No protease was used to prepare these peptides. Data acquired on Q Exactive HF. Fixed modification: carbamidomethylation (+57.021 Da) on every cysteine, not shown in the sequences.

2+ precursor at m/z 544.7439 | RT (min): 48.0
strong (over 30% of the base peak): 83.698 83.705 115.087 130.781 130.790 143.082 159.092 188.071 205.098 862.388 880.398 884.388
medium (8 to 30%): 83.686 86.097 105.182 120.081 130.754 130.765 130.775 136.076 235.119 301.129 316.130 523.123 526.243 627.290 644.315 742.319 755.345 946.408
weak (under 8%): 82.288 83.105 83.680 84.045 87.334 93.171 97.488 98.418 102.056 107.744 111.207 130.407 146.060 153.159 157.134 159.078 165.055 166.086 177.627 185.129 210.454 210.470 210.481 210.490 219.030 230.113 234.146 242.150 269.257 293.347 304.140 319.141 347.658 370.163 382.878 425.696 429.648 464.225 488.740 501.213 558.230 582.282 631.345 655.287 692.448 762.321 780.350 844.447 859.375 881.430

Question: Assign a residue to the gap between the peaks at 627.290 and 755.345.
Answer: They sit 128.055 apart, and that matches glutamine (Q) (residue mass 128.059).

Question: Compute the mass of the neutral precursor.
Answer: The value is 1087.473 Da, the product of (m/z − 1.00728) and 2.

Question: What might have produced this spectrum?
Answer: AASPHYQEW (0.99)

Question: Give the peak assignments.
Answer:
205.098 → y1
762.321 → y5
859.375 → y6
946.408 → y7
143.082 → b2
230.113 → b3
464.225 → b5
627.290 → b6
755.345 → b7
884.388 → b8
316.130 → y2-18
115.087 → a2
526.243 → int(PHYQ)
558.230 → int(HYQE)
655.287 → int(PHYQE)
84.045 → immonium E-18
102.056 → immonium E
136.076 → immonium Y
159.092 → immonium W

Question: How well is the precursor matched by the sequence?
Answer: +0.9 ppm, based on a calculated m/z of 544.7434.

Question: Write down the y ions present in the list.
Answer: y1, y5, y6 and y7.